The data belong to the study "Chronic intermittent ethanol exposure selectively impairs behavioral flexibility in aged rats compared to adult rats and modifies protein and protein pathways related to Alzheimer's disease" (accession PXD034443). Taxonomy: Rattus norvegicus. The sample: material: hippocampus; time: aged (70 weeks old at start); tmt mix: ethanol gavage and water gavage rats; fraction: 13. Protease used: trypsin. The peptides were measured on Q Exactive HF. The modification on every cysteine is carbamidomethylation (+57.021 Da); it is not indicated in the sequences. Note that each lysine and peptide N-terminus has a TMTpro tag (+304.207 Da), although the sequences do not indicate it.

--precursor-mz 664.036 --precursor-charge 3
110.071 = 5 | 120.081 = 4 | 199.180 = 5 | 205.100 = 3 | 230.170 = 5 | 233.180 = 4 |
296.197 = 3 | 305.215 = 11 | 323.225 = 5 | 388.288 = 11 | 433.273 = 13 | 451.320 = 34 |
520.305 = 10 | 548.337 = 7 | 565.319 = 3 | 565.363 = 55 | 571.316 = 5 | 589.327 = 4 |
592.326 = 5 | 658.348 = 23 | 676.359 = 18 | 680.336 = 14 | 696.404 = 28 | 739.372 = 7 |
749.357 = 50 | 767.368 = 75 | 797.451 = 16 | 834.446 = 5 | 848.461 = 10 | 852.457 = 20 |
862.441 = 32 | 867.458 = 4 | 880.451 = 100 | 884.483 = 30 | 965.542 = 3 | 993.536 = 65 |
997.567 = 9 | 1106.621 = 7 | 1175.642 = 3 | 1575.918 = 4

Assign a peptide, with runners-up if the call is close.
- QSCSILISTMNK 0.99

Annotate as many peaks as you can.
305.215 -> intact tag, 433.273 -> b1, 451.320 -> y1, 520.305 -> b2, 548.337 -> y2-NH3, 565.363 -> y2, 680.336 -> b3, 696.404 -> y3, 739.372 -> a4, 749.357 -> b4-H2O, 767.368 -> b4, 797.451 -> y4, 852.457 -> a5, 862.441 -> b5-H2O, 867.458 -> y5-NH3, 880.451 -> b5, 884.483 -> y5, 965.542 -> a6, 993.536 -> b6, 997.567 -> y6, 1106.621 -> b7, 1175.642 -> b8-H2O

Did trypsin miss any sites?
The peptide contains none.

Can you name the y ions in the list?
y1, y2, y3, y4, y5 and y6.

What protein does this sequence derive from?
Dynactin subunit 1 (Dctn1, P28023), residues 890 to 901; number of other genes with the same peptide: 1.